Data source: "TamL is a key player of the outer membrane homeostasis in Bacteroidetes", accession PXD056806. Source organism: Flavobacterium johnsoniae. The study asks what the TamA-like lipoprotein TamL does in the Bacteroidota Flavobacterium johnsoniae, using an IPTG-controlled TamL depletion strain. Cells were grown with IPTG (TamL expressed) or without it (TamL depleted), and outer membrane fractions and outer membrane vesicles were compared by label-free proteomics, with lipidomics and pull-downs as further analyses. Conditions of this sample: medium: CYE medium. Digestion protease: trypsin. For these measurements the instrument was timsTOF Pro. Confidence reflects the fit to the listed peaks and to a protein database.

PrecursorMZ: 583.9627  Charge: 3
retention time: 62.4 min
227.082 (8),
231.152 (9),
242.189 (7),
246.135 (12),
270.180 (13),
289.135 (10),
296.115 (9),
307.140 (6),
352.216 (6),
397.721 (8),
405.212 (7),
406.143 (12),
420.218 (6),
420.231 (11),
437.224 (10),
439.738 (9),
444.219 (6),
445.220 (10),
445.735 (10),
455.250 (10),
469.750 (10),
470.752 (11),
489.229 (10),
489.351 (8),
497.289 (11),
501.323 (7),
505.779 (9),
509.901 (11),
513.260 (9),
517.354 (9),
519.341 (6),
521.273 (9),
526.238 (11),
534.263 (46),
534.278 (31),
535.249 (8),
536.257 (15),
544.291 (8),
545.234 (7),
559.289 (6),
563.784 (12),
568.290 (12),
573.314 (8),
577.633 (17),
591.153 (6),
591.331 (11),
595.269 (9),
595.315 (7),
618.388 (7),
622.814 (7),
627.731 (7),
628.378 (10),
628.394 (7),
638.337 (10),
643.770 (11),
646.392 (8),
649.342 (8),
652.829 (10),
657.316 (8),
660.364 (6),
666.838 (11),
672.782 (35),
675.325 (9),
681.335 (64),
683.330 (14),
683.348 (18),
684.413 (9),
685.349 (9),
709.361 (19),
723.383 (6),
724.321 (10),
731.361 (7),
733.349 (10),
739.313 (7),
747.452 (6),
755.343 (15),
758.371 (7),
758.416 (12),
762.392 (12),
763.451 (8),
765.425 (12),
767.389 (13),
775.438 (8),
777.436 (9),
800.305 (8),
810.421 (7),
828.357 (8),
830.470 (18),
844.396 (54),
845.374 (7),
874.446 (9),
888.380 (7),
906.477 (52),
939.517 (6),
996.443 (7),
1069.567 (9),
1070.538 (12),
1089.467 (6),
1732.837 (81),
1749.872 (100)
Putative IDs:
1. KIKFEEMYFNLC(cam)K | 99%
Formula: C81H124N18O21S2
Calculated monoisotopic mass: 1748.8630 Da
Measured neutral mass: 1748.866 Da
Order taken from the database: K1-I2, K3-F4, C12-K13
Fragment matches:
mz,ion
307.140,y2 +C(cam)K
420.231,y3 +L
534.278,y4 +N
681.335,y5 +F
844.396,y6 +Y
242.189,b2 +KI
517.354,b4 +KF
646.392,b5 +E
775.438,b6 +E
906.477,b7 +M
289.135,y2-H2O
628.378,b5-H2O
758.416,b6-NH3
445.220,b7-NH3++
657.316,b10-NH3++
1749.872,p
405.212,int. KFE